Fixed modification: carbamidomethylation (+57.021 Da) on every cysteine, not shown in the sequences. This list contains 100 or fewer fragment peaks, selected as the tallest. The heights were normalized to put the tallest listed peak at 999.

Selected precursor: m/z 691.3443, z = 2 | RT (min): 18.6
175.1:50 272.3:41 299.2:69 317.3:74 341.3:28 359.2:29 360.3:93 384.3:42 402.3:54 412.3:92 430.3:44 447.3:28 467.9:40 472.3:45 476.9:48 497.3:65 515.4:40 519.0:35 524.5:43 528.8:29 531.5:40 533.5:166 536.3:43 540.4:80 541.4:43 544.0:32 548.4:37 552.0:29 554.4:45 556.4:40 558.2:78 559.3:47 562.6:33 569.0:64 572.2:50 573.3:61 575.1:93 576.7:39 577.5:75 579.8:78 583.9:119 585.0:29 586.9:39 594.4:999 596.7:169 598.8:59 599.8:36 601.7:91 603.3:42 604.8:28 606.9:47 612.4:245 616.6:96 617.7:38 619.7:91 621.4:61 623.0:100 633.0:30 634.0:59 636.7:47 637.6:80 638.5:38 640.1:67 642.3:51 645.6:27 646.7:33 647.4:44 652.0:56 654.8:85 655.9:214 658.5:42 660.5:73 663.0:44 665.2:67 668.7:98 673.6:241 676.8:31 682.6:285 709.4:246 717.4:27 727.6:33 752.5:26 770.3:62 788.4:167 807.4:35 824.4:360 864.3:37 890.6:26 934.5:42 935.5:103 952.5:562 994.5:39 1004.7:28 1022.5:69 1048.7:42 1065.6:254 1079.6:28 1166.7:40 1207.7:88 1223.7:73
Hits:
1. ASGTLQDDPHGKR	99%
Theoretical neutral mass: 1380.6746 Da; Precursor error: -0.4 ppm; Share of listed intensity explained: 56%; Cleavages seen: 12 of 12; Neutral mass: 1380.674 Da; Stretches of unproven order: none
Explained peaks:
mz,ion
175.1,y1
360.3,y3
497.3,y4
594.4,y5
709.4,y6
824.4,y7
952.5,y8
1065.6,y9
533.5,y9^2
1166.7,y10
583.9,y10^2
1223.7,y11
612.4,y11^2
655.9,y12^2
317.3,b4
430.3,b5
788.4,b8
1022.5,b10
1079.6,b11
1207.7,b12
934.5,y8-H2O
935.5,y8-NH3
299.2,b4-H2O
412.3,b5-H2O
540.4,b6-H2O
770.3,b8-H2O
402.3,a5
994.5,a10
682.6,p-H2O^2

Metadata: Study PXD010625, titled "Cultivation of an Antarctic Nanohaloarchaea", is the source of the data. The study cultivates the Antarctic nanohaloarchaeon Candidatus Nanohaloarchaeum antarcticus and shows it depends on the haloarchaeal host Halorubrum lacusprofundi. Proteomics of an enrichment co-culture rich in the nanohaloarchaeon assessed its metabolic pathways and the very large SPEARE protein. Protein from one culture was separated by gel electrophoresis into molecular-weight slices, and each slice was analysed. Sample details: run type: fraction series; organism: Candidatus Nanohaloarchaeum antarcticus with Halorubrum lacusprofundi (enrichment co-culture); material: cells (whole cell protein extract); extract: SDS-PAGE gel slice, in-gel trypsin digest; fraction: gel slice 95-175 kDa. The digestion used trypsin. What were the spectra measured on? Orbitrap Fusion Lumos. MS2 resolution: low (0.5 m/z tolerance).